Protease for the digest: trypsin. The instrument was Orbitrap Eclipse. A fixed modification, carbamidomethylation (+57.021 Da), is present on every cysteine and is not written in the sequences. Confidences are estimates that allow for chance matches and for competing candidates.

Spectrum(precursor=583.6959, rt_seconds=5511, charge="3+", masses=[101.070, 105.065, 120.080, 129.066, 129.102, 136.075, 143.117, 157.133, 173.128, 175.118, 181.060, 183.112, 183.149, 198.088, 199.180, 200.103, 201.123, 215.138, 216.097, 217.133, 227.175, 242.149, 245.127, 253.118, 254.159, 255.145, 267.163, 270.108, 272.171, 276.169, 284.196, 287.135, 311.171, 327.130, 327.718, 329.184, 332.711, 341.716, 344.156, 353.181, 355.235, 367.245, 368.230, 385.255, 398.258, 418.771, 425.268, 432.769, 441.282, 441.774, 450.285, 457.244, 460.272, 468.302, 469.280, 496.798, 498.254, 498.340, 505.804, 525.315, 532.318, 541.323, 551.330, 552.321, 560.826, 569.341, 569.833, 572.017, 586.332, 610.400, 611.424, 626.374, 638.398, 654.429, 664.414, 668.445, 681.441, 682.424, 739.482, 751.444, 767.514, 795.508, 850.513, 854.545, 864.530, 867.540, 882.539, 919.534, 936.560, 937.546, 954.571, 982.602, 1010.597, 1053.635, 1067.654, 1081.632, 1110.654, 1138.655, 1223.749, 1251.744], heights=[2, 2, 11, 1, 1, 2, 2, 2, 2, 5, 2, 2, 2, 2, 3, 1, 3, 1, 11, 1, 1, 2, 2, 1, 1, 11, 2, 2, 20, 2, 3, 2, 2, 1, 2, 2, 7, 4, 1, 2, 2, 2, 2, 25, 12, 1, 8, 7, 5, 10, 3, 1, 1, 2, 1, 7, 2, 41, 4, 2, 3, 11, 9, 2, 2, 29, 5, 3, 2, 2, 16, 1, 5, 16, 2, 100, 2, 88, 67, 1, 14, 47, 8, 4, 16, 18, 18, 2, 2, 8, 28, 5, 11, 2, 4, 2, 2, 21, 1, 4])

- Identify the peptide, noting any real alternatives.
  RPITTILSQAGLLLPR (firm, 99%)

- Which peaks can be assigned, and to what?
  101.070 [immonium Q] | 129.066 [internal AG] | 173.128 [internal LS-CO] | 175.118 [y1] | 183.112 [internal LS-H2O] | 198.088 [internal SQ-H2O] | 199.180 [internal IL-CO] | 200.103 [internal QA] | 201.123 [internal LS] | 215.138 [internal IT] | 216.097 [internal SQ] | 227.175 [internal IL] | 242.149 [internal AGL] | 254.159 [b2] | 255.145 [y2-NH3] | 272.171 [y2] | 276.169 [b5-H2O++] | 284.196 [internal GLL] | 287.135 [internal SQA] | 311.171 [internal LSQ-H2O] | 329.184 [internal LSQ] | 332.711 [b6-H2O++] | 341.716 [b6++] | 344.156 [internal SQAG] | 355.235 [internal AGLL] | 367.245 [b3] | 368.230 [y3-NH3] | 385.255 [y3] | 398.258 [b7++] | 432.769 [b8-H2O++] | 441.774 [b8++] | 450.285 [b4-H2O] | 469.280 [y9-NH3++] | 496.798 [b9-H2O++] | 498.340 [y4] | 505.804 [b9++] | 532.318 [b10-H2O++] | 541.323 [b10++] | 551.330 [b5-H2O] | 560.826 [b11-H2O++] | 569.341 [b5] | 569.833 [b11++] | 611.424 [y5] | 626.374 [b12++] | 654.429 [a6] | 664.414 [b6-H2O] | 668.445 [y6] | 682.424 [b6] | 739.482 [y7] | 767.514 [a7] | 795.508 [b7] | 850.513 [y8-NH3] | 854.545 [a8] | 864.530 [b8-H2O] | 867.540 [y8] | 882.539 [b8] | 936.560 [y9-H2O] | 937.546 [y9-NH3] | 954.571 [y9] | 982.602 [a9] | 1010.597 [b9] | 1053.635 [a10] | 1067.654 [y10] | 1081.632 [b10] | 1138.655 [b11] | 1223.749 [a12] | 1251.744 [b12]